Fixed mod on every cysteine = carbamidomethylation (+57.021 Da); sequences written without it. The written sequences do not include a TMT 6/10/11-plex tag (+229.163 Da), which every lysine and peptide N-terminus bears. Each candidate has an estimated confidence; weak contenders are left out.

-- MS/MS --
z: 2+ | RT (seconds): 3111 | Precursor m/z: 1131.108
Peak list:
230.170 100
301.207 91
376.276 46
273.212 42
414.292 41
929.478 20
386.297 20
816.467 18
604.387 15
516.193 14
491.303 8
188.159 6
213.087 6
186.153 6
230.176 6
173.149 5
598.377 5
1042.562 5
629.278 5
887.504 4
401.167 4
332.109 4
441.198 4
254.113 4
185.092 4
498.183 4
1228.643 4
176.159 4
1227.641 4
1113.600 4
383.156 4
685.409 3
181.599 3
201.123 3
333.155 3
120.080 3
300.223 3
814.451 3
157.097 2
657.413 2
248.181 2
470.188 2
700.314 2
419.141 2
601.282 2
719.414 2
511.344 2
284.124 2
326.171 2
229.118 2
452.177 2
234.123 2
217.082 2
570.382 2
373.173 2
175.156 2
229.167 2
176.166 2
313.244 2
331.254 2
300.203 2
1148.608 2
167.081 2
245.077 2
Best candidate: ALPSSEDLANFAPDLDK (0.99)
Formula: C95[13C]8H163N21[15N]2O33; Explained intensity: 88%; Cleavages seen: 16 of 16
Annotation: 120.080 -> Imm-F, 157.097 -> internal PS-CO, 167.081 -> internal PS-H2O, 185.092 -> internal PS, 201.123 -> internal DL-CO, 213.087 -> internal PD, 217.082 -> internal SE, 229.118 -> internal DL, 230.170 -> tag ion, 245.077 -> internal ED, 273.212 -> a1, 284.124 -> internal APD, 301.207 -> b1, 326.171 -> internal PDL, 332.109 -> internal SED, 333.155 -> internal ANF, 376.276 -> y1, 386.297 -> a2, 401.167 -> internal PSSE, 414.292 -> b2, 419.141 -> internal SSED, 441.198 -> internal PDLD, 491.303 -> y2, 511.344 -> b3, 516.193 -> internal PSSED, 570.382 -> a4, 598.377 -> b4, 604.387 -> y3, 629.278 -> internal PSSEDL, 657.413 -> a5, 685.409 -> b5, 719.414 -> y4, 814.451 -> b6, 816.467 -> y5, 887.504 -> y6, 929.478 -> b7, 1042.562 -> b8, 1113.600 -> b9, 1148.608 -> y8, 1227.641 -> b10, 1228.643 -> b10 isotope

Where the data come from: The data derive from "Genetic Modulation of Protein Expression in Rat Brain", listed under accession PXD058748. The sample comes from Rattus norvegicus. Experimental condition: material: whole brain. Digested with trypsin. The fragmentation method was HCD, and the measurements were made on Orbitrap Fusion.